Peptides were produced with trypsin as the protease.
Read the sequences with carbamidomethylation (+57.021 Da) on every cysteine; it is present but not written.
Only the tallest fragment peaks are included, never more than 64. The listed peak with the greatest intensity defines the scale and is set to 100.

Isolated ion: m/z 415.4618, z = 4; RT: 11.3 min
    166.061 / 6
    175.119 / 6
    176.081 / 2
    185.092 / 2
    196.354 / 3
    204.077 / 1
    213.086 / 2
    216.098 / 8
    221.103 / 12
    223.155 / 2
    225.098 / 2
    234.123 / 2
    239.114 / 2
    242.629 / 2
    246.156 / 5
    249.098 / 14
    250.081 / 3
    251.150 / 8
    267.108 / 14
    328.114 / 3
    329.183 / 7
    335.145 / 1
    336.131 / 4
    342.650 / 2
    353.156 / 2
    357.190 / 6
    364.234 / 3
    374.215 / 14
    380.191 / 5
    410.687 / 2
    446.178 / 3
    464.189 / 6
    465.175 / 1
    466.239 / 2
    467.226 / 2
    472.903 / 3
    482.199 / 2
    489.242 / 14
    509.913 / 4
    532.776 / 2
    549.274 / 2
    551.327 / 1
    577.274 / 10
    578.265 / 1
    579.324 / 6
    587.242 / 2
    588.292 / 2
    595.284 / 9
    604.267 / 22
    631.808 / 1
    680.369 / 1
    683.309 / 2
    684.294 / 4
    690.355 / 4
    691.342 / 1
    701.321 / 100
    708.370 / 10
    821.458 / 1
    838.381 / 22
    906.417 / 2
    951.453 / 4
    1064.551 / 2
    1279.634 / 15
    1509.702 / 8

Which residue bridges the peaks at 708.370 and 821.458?
The peaks are 113.088 apart, matching leucine or isoleucine (L/I) with residue mass 113.084.

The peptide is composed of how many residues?
It has 14 residues.

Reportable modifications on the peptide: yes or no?
Modifications to report: none.

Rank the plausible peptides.
IEHSQIIHPDDQAR (confidence 0.99)

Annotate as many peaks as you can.
y1 = 175.119; int(PD-CO) = 185.092; int(PD) = 213.086; int(SQ) = 216.098; int(IH-CO) = 223.155; int(HS) = 225.098; int(EH-CO) = 239.114; y2 = 246.156; int(EH-H2O) = 249.098; int(IH) = 251.150; int(EH) = 267.108; int(PDD) = 328.114; int(SQI) = 329.183; int(HSQ-H2O) = 335.145; y6-NH3^2+ = 342.650; int(HSQ) = 353.156; y3-NH3 = 357.190; int(IIH) = 364.234; y3 = 374.215; b3 = 380.191; y7-H2O^2+ = 410.687; int(HPDD) = 465.175; int(HSQI) = 466.239; b4 = 467.226; y12^3+ = 472.903; int(EHSQ) = 482.199; y4 = 489.242; y9^2+ = 532.776; b5-H2O = 577.274; b5-NH3 = 578.265; y5-NH3 = 587.242; y10-NH3^2+ = 588.292; b5 = 595.284; y5 = 604.267; y11-NH3^2+ = 631.808; a6 = 680.369; y6-H2O = 683.309; y6-NH3 = 684.294; b6-H2O = 690.355; b6-NH3 = 691.342; y6 = 701.321; b6 = 708.370; b7 = 821.458; y7 = 838.381; y8 = 951.453; y9 = 1064.551; y11 = 1279.634

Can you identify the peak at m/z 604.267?
The peak at m/z 604.267 comes from y5, that is, the last 5 residues (DDQAR), charge 1+.

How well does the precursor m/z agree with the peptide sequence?
Using the theoretical m/z of 415.4616, one obtains an error of +0.5 ppm.

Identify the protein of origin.
Amidohydrolase 3 domain-containing protein (SMACR_06116, A0A8S9A1Y2), residues 450 to 463.